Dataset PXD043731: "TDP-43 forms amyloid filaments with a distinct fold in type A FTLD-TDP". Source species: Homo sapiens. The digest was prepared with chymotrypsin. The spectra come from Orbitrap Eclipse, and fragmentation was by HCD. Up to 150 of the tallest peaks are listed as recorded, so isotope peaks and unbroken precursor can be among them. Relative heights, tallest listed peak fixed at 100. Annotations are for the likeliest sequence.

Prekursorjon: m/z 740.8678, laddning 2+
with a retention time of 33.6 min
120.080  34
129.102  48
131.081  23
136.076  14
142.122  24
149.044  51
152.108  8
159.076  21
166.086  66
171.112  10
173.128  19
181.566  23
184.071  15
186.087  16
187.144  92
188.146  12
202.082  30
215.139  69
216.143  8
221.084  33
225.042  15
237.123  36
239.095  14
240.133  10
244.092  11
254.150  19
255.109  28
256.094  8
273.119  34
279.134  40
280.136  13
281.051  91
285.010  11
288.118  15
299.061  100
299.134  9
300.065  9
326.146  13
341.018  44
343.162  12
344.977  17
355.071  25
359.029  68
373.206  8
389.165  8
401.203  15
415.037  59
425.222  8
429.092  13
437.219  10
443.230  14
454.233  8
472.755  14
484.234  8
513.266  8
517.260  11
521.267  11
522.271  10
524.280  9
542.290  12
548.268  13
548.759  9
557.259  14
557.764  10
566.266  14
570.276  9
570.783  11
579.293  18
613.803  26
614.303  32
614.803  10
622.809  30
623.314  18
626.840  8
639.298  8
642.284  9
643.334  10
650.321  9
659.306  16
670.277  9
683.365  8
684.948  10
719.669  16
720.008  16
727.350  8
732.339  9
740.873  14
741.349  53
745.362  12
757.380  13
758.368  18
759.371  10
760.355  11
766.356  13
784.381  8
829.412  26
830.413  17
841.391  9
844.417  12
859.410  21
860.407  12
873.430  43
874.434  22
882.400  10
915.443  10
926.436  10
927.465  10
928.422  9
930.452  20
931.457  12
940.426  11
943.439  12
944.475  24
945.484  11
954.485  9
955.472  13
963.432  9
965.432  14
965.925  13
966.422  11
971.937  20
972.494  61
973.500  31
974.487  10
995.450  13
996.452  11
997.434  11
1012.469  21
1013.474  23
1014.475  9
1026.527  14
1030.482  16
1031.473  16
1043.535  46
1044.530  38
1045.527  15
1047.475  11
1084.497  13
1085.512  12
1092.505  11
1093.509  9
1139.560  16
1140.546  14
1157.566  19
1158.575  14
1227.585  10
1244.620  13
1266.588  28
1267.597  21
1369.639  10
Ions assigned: Imm-F at 120.080 | y1 at 166.086 | a2 at 187.144 | a2 isotope at 188.146 | b2 at 215.139 | b2 isotope at 216.143 | y2 at 237.123 | b3-H2O at 254.150 | int. ANS-H2O at 255.109 | int. ANS at 273.119 | int. TGE at 288.118 | a4 at 373.206 | b4 at 401.203 | b8 2+ at 437.219 | b10-H2O 2+ at 513.266 | b11-NH3 2+ at 570.783 | b11 2+ at 579.293 | b12-H2O 2+ at 613.803 | b12-H2O 2+ isotope at 614.303 | b12-H2O 2+ 2nd isotope at 614.803 | b12 2+ at 622.809 | b12 2+ isotope at 623.314 | b8 at 873.430 | b8 isotope at 874.434 | b9-H2O at 954.485 | b9-NH3 at 955.472 | b9 at 972.494 | b9 isotope at 973.500 | b10 at 1043.535 | b10 isotope at 1044.530 | b10 2nd isotope at 1045.527 | b11-H2O at 1139.560 | b11-NH3 at 1140.546 | b12-NH3 at 1227.585 | b12 at 1244.620 | y12 at 1266.588 | y12 isotope at 1267.597
Match: ITGESKEQVANSAF 0.75 / ITGETKDQVANSAF 0.15
More than one peptide fits the precursor and some of the fragments.
Measured neutral mass: 1479.721 Da